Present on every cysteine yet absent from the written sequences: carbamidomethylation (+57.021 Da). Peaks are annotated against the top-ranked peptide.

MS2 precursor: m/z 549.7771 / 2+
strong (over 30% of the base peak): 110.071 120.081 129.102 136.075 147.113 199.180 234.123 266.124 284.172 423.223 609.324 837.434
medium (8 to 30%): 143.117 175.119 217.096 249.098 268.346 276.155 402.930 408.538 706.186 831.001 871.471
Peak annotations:
147.11  y1
276.16  y2
423.22  y3
609.32  y5
837.43  y7
129.10  y1-18
234.12  a2
120.08  imm. F
Possible peptides:
- NFDISVFEK (0.99)
Mods: none | Molecular formula: C51H75N11O16 | Theoretical neutral mass: 1097.5393 Da | Mass error: +0.3 ppm | Explained intensity: 45% | Source protein: Uncharacterized protein (NAMH_1266, B9L5M1) | Position in protein: 215-223 | Measured neutral mass: 1097.540 Da | Stretches of unproven order: N1-F2, D3-I4, S5-V6

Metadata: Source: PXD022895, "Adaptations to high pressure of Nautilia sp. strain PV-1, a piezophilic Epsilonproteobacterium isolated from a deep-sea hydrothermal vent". Organism(s): Nautilia sp. PV-1. The sample: strain: PV-1; material: cells; genome: NZ_CP026530. Protease: trypsin. The data come from Q Exactive HF.